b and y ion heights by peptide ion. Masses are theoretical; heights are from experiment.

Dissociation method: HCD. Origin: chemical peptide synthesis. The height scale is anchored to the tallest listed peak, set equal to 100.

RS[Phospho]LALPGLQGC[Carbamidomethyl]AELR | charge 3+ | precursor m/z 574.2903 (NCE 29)
175.1190 6 y1
288.2030 12 y2
324.1068 2 b2
324.6603 3 y5^2+
353.1711 2 y6^2+
359.6860 2 b6^2+
388.1967 6 b7^2+
444.7388 3 b8^2+
473.7424 2 y8^2+
488.2827 17 y4
508.2279 17 b4
537.2788 2 b10^2+
550.7795 38 y10^2+
607.3215 2 y11^2+
621.3120 79 b5
648.3134 15 y5
705.3348 100 y6
718.3647 1 b6
775.3862 61 b7
833.3934 58 y7
888.4703 20 b8
946.4775 3 y8
1003.4990 8 y9
1100.5518 3 y10

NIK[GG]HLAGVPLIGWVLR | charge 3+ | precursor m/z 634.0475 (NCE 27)
175.1190 4 y1
228.1343 7 b2
372.2318 3 y6^2+
387.2714 4 y3
424.7405 2 b7^2+
474.2747 26 b8^2+
477.3002 100 y8^2+
522.8011 15 b9^2+
573.3508 11 y4
579.3431 16 b10^2+
630.3722 56 y5
635.8851 8 b11^2+
720.4152 21 b5
743.4563 44 y6
791.4523 5 b6
837.0041 9 y14^2+
848.4737 9 b7
856.5403 17 y7
947.5421 77 b8
953.5931 78 y8
1109.6830 2 y10
1157.6790 5 b10

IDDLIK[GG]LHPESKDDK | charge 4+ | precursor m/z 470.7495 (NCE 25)
147.1128 7 y1
229.1183 35 b2
262.1397 26 y2
296.6505 12 y5^2+
344.1452 37 b3
377.1667 3 y3
409.6982 21 y7^2+
437.5615 6 y10^3+
457.2293 12 b4
475.2562 22 y11^3+
478.2276 10 y8^2+
512.9509 34 y12^3+
534.7697 28 y9^2+
540.2860 4 b13^3+
551.2932 34 y13^3+
589.6355 74 y14^3+
655.8386 91 y10^2+
712.3806 100 y11^2+
768.9227 26 y12^2+
818.3890 19 y7
826.4361 4 y13^2+

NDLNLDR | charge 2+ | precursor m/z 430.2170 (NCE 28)
175.1190 24 y1
230.0771 51 b2
290.1459 16 y2
343.1612 18 b3
403.2299 26 y3
517.2729 100 y4
630.3569 83 y5
745.3839 27 y6